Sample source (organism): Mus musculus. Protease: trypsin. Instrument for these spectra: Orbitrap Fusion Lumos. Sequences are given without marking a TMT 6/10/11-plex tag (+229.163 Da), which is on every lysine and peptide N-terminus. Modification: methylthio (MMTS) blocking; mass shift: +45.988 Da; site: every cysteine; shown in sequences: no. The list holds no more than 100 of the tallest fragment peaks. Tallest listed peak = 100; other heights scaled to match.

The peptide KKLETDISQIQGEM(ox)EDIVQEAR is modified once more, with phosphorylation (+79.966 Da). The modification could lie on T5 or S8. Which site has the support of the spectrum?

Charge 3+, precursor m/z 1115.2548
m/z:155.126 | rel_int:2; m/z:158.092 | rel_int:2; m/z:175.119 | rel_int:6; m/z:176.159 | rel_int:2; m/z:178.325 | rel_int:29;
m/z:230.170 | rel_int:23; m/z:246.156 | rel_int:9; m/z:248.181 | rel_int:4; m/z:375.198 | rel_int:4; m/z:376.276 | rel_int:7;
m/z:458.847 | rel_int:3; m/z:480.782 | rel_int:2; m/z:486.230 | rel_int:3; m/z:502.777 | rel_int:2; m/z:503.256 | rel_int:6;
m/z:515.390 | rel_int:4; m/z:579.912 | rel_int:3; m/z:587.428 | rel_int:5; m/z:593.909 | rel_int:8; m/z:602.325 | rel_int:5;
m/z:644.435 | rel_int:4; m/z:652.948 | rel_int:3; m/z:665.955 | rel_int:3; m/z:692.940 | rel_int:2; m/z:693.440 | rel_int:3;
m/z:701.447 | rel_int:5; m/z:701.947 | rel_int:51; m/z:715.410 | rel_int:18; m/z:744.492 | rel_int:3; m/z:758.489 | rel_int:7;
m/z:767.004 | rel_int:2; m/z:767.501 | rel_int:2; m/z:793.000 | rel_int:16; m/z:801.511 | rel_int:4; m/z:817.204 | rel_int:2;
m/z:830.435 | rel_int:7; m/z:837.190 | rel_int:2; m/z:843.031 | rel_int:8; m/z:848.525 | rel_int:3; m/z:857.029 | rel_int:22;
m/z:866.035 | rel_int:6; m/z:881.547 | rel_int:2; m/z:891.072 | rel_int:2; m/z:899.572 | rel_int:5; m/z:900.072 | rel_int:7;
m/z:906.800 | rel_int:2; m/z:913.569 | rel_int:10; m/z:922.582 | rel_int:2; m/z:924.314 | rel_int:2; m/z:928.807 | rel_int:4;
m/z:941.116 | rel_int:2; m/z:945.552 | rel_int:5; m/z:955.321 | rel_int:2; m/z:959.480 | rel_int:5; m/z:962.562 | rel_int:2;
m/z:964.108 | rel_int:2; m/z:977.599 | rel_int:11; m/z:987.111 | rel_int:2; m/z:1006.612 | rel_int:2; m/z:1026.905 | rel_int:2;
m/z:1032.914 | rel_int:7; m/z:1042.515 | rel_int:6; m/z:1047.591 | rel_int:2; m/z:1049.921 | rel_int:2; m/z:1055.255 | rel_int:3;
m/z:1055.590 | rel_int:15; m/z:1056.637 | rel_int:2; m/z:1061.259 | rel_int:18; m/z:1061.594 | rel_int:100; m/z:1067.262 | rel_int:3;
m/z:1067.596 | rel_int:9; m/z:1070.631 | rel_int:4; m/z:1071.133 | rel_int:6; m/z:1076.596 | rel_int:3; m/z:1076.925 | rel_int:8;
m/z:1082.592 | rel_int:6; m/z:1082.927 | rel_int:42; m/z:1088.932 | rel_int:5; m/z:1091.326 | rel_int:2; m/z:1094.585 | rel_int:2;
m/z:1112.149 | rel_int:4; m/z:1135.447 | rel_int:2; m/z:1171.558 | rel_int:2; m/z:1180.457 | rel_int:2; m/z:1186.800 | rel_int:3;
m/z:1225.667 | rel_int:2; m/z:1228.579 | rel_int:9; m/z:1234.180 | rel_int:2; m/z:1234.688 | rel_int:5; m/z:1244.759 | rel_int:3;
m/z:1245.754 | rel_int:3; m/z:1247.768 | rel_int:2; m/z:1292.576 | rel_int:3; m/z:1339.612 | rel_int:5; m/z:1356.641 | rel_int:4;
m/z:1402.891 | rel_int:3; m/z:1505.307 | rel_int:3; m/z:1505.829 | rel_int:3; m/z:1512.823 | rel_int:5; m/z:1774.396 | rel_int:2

Localized to S8: KKLETDIS(ph)QIQGEM(ox)EDIVQEAR. The assignment to S8 agrees with b5 2+ at 644.435, b6 2+ at 701.947 and b7 2+ at 758.489, while the assignment to T5 does not.

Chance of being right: 99%
Ion assignments:
158.092 → y1-NH3
175.119 → y1
230.170 → cleaved tag
246.156 → y2
375.198 → y3
486.230 → y4-NH3
503.256 → y4
587.428 → b1
593.909 → b4 2+
602.325 → y5
644.435 → b5 2+
692.940 → b6-H2O 2+
693.440 → b6-NH3 2+
701.947 → b6 2+
715.410 → y6
758.489 → b7 2+
793.000 → b8-H3PO4 2+
830.435 → y7
857.029 → b9-H3PO4 2+
913.569 → b10-H3PO4 2+
959.480 → y8
962.562 → b10 2+
977.599 → b11-H3PO4 2+
1042.515 → y9-CH4SO
1070.631 → b13-H3PO4 2+
1071.133 → b13-H3PO4 2+ 13C
1082.592 → precursor-H3PO4 3+
1171.558 → y10-CH4SO
1228.579 → y11-CH4SO
1292.576 → y11
1356.641 → y12-CH4SO
1402.891 → b6